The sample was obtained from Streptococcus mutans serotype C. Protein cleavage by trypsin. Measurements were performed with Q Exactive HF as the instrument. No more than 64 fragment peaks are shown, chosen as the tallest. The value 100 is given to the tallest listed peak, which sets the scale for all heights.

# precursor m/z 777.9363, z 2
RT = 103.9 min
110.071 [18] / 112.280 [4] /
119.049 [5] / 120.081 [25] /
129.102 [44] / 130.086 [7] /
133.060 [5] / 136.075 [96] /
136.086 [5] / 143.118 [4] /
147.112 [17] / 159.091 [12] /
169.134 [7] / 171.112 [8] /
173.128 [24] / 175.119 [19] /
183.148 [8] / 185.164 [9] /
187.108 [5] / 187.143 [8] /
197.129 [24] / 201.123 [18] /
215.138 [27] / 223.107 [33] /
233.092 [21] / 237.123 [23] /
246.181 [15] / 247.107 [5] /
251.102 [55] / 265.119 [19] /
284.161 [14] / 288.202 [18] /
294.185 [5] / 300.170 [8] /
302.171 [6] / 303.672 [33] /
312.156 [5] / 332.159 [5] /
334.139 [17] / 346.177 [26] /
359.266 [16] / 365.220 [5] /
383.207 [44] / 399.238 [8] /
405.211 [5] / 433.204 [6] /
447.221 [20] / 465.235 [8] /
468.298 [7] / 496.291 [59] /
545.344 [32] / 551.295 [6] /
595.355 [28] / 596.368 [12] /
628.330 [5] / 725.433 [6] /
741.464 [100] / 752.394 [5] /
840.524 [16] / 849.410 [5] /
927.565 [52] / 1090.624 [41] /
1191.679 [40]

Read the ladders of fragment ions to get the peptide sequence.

In neutral form, the 2+ precursor at m/z 777.9363 has a mass of 1553.858 Da.

y ladder, read from the C-terminal end, beginning with water plus a proton (19.018):
y1 147.112: +128.094 = K
y2 246.181: +99.069 = V
y3 359.266: +113.085 = L/I
y4 545.344: +186.078 = W
y6 741.464: +196.120 = possibly P + V (order not shown)
y7 840.524: +99.060 = V
y8 927.565: +87.041 = S
y9 1090.624: +163.059 = Y
y10 1191.679: +101.055 = T
Taking the last y ion from MH+ leaves 363.19 = residues left unassigned

Start at 1.007 (a proton) and follow the b series from the N-terminus:
b2 251.102: +250.095 = possibly S + Y (order not shown)
b4 465.235: +214.133 = possibly L/I + T (order not shown)

b 251.102 plus y 1191.679 differs from the neutral mass plus two protons by 113.09 = L/I

Together the steps give [250.095]LTYSV[196.120]WLVK, with each open stretch written as its mass. L = Leu or Ile.

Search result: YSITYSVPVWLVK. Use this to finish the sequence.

- YS: calculated 250.095, observed 250.095
- PV: calculated 196.121, observed 196.120
Total: 1553.849 Da calculated, 1553.858 Da from the precursor.

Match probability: 0.90
Annotated peaks:
mz,ion
129.102,y1-H2O
130.086,y1-NH3
136.075,imm. Y
147.112,y1
159.091,imm. W
169.134,internal VP-CO
173.128,internal SI-CO
187.108,internal SV
187.143,internal IT-CO
197.129,internal VP
201.123,internal SI
215.138,internal IT
223.107,a2
233.092,b2-H2O
237.123,internal TY-CO
246.181,y2
247.107,internal TY-H2O
251.102,b2
265.119,internal TY
284.161,internal SVP
300.170,internal WL
302.171,internal SIT
346.177,b3-H2O
359.266,y3
383.207,internal PVW
399.238,internal VWL
447.221,b4-H2O
465.235,b4
496.291,internal PVWL
545.344,y4
741.464,y6
840.524,y7
927.565,y8
1090.624,y9
1191.679,y10